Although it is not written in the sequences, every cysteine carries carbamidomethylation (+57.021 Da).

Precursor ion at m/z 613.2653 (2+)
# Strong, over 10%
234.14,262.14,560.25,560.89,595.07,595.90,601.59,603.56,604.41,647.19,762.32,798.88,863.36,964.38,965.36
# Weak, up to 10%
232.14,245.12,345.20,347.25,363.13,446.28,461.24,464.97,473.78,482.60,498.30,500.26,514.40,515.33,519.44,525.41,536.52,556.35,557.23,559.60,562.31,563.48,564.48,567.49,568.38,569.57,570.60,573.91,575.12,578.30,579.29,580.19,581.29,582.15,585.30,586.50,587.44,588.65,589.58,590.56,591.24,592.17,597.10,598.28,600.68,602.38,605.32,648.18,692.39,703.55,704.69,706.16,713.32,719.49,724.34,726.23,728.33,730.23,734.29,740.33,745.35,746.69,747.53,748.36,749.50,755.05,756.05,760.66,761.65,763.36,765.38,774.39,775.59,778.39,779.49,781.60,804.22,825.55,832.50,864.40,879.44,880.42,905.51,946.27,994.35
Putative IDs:
1) NFTTDWNDGR 0.99
Modifications: none | Precursor mass error: +0.1 ppm | Matched intensity: 40% | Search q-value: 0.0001 | Precursor neutral mass: 1224.516 Da | Order not shown by the fragments: N1-F2, G9-R10
Fragment assignments: 232.14 y2+, 234.14 a2+, 245.12 b2-NH3+, 262.14 b2+, 345.20 b3-H2O+, 347.25 y3+, 363.13 b3+, 446.28 b4-H2O+, 461.24 y4+, 562.31 b5-NH3+, 579.29 b5+, 604.41 precursor-H2O++, 647.19 y5+, 648.18 y5+ 13C, 762.32 y6+, 765.38 b6+, 863.36 y7+, 864.40 y7+ 13C, 879.44 b7+, 964.38 y8+, 965.36 y8+ 13C, 994.35 b8+

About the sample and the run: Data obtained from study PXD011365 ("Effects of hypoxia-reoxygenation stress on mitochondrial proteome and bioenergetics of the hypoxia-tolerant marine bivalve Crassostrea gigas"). The sample was obtained from Magallana gigas. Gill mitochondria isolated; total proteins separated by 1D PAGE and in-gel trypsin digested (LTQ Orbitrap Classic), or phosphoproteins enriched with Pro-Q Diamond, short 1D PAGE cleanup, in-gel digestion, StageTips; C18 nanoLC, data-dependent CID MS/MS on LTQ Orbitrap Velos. Conditions of this sample: material: gill mitochondria; extract: phosphoprotein-enriched mitochondrial proteins. Enzyme: trypsin. Expect fragment mass errors of up to 0.5 m/z.